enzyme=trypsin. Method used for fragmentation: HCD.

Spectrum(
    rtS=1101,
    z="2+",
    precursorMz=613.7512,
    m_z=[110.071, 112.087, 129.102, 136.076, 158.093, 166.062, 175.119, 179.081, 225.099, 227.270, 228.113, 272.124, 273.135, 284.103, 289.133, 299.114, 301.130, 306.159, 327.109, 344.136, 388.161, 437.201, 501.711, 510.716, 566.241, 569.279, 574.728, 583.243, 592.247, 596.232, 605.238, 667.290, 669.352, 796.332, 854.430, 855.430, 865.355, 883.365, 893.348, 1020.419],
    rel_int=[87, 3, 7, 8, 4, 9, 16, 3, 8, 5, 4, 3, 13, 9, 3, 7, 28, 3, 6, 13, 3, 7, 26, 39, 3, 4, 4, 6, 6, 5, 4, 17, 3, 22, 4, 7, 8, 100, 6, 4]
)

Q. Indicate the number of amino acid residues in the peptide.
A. It has 9 residues.

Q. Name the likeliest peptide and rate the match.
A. (+43.01)-YHSETEMMR - highly likely

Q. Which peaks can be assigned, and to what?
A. imm H at 110.07; imm R-NH3 at 112.09; imm Y at 136.08; y1-NH3 at 158.09; y1 at 175.12; a1 at 179.08; internal HS at 225.10; y2-NH3 at 289.13; y2 at 306.16; b2 at 344.14; y3 at 437.20; y8-H2O++ at 501.71; y8++ at 510.72; y4 at 566.24; prec-NH3++ at 605.24; y5 at 667.29; y6 at 796.33; y7-H2O at 865.36; y7 at 883.37; y8 at 1020.42

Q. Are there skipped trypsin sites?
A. Count: 0.

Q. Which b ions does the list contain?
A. b2.

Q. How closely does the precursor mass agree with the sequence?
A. Calculation gives m/z 613.7501, hence an error of +1.8 ppm.

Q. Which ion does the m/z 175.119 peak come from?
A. Peak m/z 175.119 -> y1: the last residue (R), charge 1+.